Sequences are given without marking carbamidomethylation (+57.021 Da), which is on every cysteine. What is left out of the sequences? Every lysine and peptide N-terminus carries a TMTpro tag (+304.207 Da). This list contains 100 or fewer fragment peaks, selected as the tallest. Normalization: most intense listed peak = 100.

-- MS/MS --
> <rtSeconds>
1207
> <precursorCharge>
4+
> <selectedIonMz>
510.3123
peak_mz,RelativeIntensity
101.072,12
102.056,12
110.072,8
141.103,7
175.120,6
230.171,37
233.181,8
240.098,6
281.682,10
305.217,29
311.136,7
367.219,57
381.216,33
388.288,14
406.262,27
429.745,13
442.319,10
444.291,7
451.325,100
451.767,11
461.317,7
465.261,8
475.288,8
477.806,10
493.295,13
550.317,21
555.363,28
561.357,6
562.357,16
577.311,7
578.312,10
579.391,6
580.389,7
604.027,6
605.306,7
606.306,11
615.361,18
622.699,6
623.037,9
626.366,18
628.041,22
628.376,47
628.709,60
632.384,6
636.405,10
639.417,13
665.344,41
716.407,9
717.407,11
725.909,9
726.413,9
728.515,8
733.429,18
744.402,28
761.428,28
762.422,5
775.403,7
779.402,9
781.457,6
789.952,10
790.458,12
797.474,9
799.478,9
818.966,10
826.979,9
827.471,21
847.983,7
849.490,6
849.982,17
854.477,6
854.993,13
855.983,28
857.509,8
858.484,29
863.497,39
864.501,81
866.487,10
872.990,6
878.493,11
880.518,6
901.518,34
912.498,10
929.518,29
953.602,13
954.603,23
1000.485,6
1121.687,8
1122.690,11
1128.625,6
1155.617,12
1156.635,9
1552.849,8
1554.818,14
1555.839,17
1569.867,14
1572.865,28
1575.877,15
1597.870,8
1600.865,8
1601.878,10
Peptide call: RGNEPAPEKK (confidence 99%)
Error: +2.4 ppm | Matched intensity: 27% | Bonds covered: 7 of 9 | Source protein: Stromal membrane-associated protein 2 (Smap2, Q7TN29) | Location: 143-152 | Measured neutral mass: 2037.220 Da | Residues the ladder does not order: G2-N3, P7-E8
Peak assignments: y1 at 451.325 | y2^2 at 442.319 | y4^2 at 555.363 | y6^2 at 639.417 | b1 at 461.317 | b3 at 632.384 | b4 at 761.428 | b4^2 at 381.216 | b5 at 858.484 | b5^2 at 429.745 | b6 at 929.518 | b6^2 at 465.261 | b8 at 1155.617 | b8^2 at 578.312 | b3-17 at 615.361 | b4-17 at 744.402 | b6-17 at 912.498 | a4 at 733.429 | E immonium at 102.056 | whole tag at 305.217

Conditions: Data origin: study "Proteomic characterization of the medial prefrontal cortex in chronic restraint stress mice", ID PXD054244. The sample originates from Mus musculus. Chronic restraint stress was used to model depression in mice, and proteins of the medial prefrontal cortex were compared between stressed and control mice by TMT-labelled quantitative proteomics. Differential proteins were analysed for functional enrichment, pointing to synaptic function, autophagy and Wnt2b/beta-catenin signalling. Sample details: material: medial prefrontal cortex. Enzyme used for proteolysis: trypsin. Spectra from Orbitrap Fusion Lumos.